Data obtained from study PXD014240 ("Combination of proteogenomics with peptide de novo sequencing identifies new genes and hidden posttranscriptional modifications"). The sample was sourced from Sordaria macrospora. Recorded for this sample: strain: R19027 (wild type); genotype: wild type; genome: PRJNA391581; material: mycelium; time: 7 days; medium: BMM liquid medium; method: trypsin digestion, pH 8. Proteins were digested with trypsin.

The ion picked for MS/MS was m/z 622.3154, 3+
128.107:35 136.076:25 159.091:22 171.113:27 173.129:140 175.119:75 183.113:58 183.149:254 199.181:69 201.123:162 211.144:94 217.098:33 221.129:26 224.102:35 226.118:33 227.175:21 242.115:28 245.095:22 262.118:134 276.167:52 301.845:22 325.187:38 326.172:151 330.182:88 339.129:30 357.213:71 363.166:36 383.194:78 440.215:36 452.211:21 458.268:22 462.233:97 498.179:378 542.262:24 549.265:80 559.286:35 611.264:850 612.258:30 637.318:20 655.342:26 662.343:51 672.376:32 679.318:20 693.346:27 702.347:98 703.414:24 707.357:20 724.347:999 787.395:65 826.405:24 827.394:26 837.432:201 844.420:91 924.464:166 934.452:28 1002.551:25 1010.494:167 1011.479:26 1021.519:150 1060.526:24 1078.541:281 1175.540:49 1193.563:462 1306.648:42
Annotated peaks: {"175.119": "y1 +R", "276.167": "y2 +T", "498.179": "y3 +C[+119.0041]", "611.264": "y4 +I", "724.347": "y5 +I", "837.432": "y6 +I", "924.464": "y7 +S", "1021.519": "y8 +P", "1078.541": "y9 +G", "1193.563": "y10 +D", "1306.648": "y11 +I", "702.347": "y12++ +P", "201.123": "b2 +VT", "462.233": "b4 +FN", "559.286": "b5 +P", "672.376": "b6 +I", "787.395": "b7 +D", "844.420": "b8 +G", "1060.526": "y9-H2O", "693.346": "y12-H2O++", "183.113": "b2-H2O", "330.182": "b3-H2O", "542.262": "b5-NH3", "655.342": "b6-NH3", "826.405": "b8-H2O", "827.394": "b8-NH3", "1010.494": "b10-H2O", "1011.479": "b10-NH3", "173.129": "a2", "183.149": "internal-PI-CO", "199.181": "internal-II-CO", "211.144": "internal-PI", "224.102": "internal-GPS-H2O", "227.175": "internal-II", "242.115": "internal-GPS", "262.118": "internal-FN", "325.187": "internal-NPI", "326.172": "internal-PID", "363.166": "internal-TFN", "383.194": "internal-PIDG", "440.215": "internal-NPID"}
First choice: VTFNPIDGPSIIIC[+119.0041]TR, strong
Modifications: cysteinylation on C14; Formula: C81H133N21O25S2; Mass error: +1.1 ppm; Share of listed intensity explained: 89%; Cleavages seen: 13 of 15; Taxon: Sordaria macrospora; Order not fixed by the main ion series: V1-T2, F3-N4